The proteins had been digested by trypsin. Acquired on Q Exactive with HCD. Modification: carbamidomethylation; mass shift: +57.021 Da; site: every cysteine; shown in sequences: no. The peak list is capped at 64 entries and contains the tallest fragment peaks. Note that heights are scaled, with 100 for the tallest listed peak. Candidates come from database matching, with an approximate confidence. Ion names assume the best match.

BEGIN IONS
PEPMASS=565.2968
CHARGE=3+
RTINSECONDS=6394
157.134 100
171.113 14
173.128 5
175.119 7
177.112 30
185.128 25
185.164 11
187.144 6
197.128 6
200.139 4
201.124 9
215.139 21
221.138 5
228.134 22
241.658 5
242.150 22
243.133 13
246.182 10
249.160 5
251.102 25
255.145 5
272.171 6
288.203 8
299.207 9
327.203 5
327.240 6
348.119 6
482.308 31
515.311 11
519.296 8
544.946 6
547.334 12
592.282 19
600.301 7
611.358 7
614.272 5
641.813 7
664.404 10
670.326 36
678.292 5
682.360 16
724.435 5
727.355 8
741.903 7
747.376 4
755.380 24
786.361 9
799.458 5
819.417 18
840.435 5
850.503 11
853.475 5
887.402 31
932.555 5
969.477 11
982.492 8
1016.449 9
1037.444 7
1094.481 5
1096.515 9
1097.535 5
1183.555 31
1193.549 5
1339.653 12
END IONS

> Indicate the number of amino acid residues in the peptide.
It contains 15 residues.

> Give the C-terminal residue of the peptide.
Lysine, symbol K.

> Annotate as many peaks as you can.
y2 = 246.18; y4 = 519.30; y5 = 682.36; y6 = 819.42; y8 = 1096.52; y9 = 1183.56; y9²⁺ = 592.28; y10²⁺ = 641.81; y11 = 1339.65; y11²⁺ = 670.33; y13²⁺ = 755.38; b2 = 185.13; b3 = 242.15; a2 = 157.13; int IG = 171.11; int GIG = 228.13; int GIGV = 327.20

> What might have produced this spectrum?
{"AIGIGVSNYHYCLVK": 0.99}
Likely co-fragmented peptide: GQYGHAIIEIEPLPR (3+, m/z 564.97): y1 = 175.12; y2 = 272.17; y4 = 482.31; b6 = 614.27; y6 = 724.44; b7 = 727.36; b8 = 840.44; y7 = 853.48; b9 = 969.48